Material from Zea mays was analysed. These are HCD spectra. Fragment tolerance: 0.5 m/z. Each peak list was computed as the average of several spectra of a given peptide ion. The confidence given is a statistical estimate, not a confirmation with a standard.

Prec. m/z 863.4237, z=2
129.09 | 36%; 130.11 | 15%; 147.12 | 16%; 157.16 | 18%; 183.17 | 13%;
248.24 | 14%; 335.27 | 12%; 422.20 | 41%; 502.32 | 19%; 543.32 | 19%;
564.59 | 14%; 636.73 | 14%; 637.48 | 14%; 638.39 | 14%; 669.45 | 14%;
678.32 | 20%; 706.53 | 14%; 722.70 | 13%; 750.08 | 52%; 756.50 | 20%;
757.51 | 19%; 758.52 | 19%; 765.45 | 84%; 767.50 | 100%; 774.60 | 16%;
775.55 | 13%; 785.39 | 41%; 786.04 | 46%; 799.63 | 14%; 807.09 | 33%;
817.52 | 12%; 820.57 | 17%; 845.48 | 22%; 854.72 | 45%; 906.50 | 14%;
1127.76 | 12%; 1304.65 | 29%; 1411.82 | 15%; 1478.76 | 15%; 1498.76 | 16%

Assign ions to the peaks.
[(129.09, "a2"), (147.12, "y1"), (157.16, "b2"), (248.24, "y2"), (335.27, "y3"), (422.20, "y4"), (502.32, "b11(2+)"), (706.53, "y14(2+)"), (750.08, "y15(2+)"), (785.39, "y16(2+)"), (820.57, "y8"), (854.72, "parent-H2O(2+)"), (906.50, "b10"), (1304.65, "b14"), (1411.82, "y14"), (1478.76, "b16"), (1498.76, "y15")]

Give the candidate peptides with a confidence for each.
1) GVASGGYASRPTAESSTK 99%

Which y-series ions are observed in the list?
y1, y2, y3, y4, y8, y14, y15 and y16.

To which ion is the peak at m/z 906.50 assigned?
m/z: 906.50 | Ion: b10 | Description: the first 10 residues (GVASGGYASR), charge 1+